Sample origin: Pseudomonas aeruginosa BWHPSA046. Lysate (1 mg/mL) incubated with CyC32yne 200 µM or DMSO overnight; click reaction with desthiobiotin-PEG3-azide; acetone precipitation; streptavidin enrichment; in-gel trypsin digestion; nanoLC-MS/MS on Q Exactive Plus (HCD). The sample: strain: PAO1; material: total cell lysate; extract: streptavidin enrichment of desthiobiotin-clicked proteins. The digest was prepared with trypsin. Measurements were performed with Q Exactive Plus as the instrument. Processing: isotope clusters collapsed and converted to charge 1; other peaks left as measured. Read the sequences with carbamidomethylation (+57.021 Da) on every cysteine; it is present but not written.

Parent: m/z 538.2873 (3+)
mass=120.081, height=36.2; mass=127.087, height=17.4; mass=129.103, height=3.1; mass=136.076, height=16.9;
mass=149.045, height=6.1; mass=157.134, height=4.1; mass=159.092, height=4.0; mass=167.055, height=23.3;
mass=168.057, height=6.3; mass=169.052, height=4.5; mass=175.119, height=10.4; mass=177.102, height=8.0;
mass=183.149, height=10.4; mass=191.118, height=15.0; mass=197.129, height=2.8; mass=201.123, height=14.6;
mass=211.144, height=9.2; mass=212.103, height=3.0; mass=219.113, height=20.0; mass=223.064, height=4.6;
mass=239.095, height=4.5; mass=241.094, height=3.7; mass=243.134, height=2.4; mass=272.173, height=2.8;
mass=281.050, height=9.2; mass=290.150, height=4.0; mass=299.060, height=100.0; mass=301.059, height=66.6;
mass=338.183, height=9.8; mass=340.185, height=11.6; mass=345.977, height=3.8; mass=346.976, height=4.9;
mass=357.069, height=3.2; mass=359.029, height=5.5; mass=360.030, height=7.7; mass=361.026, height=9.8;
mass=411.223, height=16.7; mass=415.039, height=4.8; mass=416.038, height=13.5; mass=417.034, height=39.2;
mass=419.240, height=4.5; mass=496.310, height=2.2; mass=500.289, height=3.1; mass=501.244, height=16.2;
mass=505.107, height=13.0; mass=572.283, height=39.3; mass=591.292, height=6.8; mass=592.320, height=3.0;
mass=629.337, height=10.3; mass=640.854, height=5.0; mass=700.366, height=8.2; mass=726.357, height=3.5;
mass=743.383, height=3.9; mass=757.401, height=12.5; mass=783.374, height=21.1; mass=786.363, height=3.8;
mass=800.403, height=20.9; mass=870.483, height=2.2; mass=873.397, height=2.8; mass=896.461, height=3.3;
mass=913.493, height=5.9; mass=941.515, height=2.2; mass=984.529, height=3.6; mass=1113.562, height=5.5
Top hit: FAAPLEALGK[Carbamyl]AYYR
Assignment confidence: probable
Modified residues: carbamylation on K10; Chemical formula: C76H113N19O20; Mass error: -0.5 ppm; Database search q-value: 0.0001; Observed mass: 1611.840 Da; Order not shown by the fragments: F1-A2, P4-L5
Peaks accounted for: 120.081 = imm(F); 136.076 = imm(Y); 175.119 = y1; 191.118 = a2; 219.113 = b2; 290.150 = b3; 338.183 = y2; 340.185 = internal PLE; 411.223 = internal APLE; 500.289 = b5; 501.244 = y3; 572.283 = y4; 629.337 = b6; 700.366 = b7; 726.357 = y5-NH3; 743.383 = y5; 783.374 = y6-NH3; 800.403 = y6; 870.483 = b9; 896.461 = y7-NH3; 913.493 = y7; 984.529 = y8; 1113.562 = y9